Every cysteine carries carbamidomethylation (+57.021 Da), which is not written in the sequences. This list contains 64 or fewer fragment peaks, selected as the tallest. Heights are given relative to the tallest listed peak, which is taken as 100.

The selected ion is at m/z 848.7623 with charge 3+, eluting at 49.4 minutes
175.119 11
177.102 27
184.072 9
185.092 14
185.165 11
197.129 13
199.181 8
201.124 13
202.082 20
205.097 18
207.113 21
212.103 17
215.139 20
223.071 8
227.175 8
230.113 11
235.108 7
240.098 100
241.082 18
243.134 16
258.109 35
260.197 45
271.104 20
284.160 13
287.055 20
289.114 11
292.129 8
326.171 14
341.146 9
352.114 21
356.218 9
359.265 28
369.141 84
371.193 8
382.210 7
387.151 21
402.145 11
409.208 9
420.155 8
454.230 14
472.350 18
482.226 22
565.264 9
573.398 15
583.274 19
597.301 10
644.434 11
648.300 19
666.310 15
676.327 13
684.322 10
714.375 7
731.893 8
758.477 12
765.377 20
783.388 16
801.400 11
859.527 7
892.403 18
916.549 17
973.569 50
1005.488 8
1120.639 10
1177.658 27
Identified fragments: int. FG-CO (177.102) | int. SN-H2O (184.072) | int. LT-H2O (197.129) | int. TV (201.124) | int. SN (202.082) | int. FG (205.097) | int. SF-CO (207.113) | int. LT (215.139) | a2 (230.113) | int. SF (235.108) | b2-H2O (240.098) | b2-NH3 (241.082) | int. EL (243.134) | b2 (258.109) | y2 (260.197) | int. SNS-H2O (271.104) | int. SNS (289.114) | int. SFG (292.129) | y3 (359.265) | b3-H2O (369.141) | int. QEL (371.193) | b3 (387.151) | int. MSNS (420.155) | y4 (472.350) | b4-H2O (482.226) | y5 (573.398) | b5-H2O (583.274) | y6 (644.434) | b6-H2O (684.322) | y7 (758.477) | b7-H2O (783.388) | b7 (801.400) | y8 (859.527) | y9 (916.549) | y10 (973.569) | y11 (1120.639) | y12 (1177.658)
Call: EQELTTVMSNSFGFGGTNATLVIK 99%
PTMs: none; Formula: C111H178N28O38S; Calculated monoisotopic mass: 2543.2578 Da; Precursor error: +2.9 ppm; Intensity explained: 71%; Source protein: 3-oxoacyl-[acyl-carrier-protein] synthase 1 (fabB, A0A191W5F1); Measured neutral mass: 2543.265 Da; Residues the ladder does not order: E1-Q2, L4-V7, M8-F12, I23-K24
Further peaks fit a co-eluting peptide: LIELVEESGISELEISEGEESVR, 3+, precursor 849.43. Ions: y1 (175.119) | b2 (227.175) | b3 (356.218) | y6 (676.327) | y8 (892.403) | y9 (1005.488)

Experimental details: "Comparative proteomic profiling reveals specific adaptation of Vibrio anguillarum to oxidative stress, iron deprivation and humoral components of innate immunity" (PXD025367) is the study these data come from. Sampled organism(s): Vibrio anguillarum. The peptides come from proteins digested with trypsin. The measurements used Q Exactive as the mass spectrometer and HCD for fragmentation.